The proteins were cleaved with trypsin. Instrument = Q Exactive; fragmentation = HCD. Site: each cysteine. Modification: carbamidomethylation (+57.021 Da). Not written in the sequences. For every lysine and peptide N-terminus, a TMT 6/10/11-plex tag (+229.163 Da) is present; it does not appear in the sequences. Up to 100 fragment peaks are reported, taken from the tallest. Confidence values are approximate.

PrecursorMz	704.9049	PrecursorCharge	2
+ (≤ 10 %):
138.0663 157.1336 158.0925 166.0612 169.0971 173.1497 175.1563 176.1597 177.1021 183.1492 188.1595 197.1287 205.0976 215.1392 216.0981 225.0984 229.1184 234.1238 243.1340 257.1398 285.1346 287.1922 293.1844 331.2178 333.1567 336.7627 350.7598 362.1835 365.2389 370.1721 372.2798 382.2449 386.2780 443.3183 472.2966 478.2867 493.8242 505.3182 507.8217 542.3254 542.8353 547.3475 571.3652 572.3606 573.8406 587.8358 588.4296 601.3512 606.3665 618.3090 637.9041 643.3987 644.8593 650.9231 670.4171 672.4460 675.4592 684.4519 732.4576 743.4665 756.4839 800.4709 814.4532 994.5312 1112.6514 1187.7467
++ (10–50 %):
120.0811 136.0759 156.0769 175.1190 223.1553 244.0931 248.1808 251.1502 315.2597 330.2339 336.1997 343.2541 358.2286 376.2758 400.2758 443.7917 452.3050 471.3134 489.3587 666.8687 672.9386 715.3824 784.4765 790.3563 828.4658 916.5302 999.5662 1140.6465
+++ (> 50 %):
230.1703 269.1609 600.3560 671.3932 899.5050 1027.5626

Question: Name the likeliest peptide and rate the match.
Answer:
* QLEAIDQLHL (0.99)

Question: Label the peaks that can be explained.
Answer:
269.1609,y2 +HL
382.2449,y3 +L
358.2286,b1 +Q
471.3134,b2 +L
600.3560,b3 +E
671.3932,b4 +A
784.4765,b5 +I
899.5050,b6 +D
1027.5626,b7 +Q
1140.6465,b8 +L
251.1502,y2-H2O
330.2339,a1
443.3183,a2
572.3606,a3
643.3987,a4
756.4839,a5
999.5662,a7
1112.6514,a8
230.1703,cleaved tag

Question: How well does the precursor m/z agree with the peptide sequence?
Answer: Using the theoretical m/z of 704.9035, one obtains an error of +2.0 ppm.